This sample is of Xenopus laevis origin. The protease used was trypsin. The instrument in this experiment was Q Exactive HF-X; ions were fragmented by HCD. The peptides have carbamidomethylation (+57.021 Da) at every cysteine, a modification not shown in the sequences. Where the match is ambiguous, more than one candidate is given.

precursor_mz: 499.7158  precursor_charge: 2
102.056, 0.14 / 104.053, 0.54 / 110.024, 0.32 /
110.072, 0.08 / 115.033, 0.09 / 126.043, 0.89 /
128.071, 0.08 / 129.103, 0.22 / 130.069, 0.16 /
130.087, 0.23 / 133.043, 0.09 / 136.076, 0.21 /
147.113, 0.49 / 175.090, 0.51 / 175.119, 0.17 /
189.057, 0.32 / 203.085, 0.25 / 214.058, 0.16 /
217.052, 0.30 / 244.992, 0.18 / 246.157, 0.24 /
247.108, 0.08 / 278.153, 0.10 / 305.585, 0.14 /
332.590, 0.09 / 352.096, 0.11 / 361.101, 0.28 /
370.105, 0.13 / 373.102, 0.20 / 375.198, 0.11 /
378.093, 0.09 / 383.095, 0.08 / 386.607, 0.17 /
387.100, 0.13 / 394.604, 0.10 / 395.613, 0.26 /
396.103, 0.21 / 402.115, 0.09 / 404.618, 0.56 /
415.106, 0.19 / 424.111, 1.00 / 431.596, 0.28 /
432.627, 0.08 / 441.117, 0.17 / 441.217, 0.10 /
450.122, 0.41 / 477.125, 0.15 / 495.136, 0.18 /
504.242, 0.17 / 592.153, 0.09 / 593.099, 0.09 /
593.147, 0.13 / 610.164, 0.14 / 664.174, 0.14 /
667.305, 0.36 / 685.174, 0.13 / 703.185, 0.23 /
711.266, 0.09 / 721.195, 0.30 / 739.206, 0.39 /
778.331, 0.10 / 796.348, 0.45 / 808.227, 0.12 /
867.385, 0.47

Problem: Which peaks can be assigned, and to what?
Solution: y1 +R = 175.119, y2 +A = 246.157, y3 +E = 375.198, y4 +E = 504.242, y5 +Y = 667.305, y6 +E = 796.348, y7 +A = 867.385, b2 +MA = 203.085, y6-H2O = 778.331, a2 = 175.090, imm. E = 102.056, imm. M = 104.053, imm. Y = 136.076

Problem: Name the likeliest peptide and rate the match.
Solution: MAEYEEAR, probability 99%

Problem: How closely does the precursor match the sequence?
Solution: Calc. m/z 499.7160, error -0.4 ppm.

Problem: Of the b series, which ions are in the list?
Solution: b2.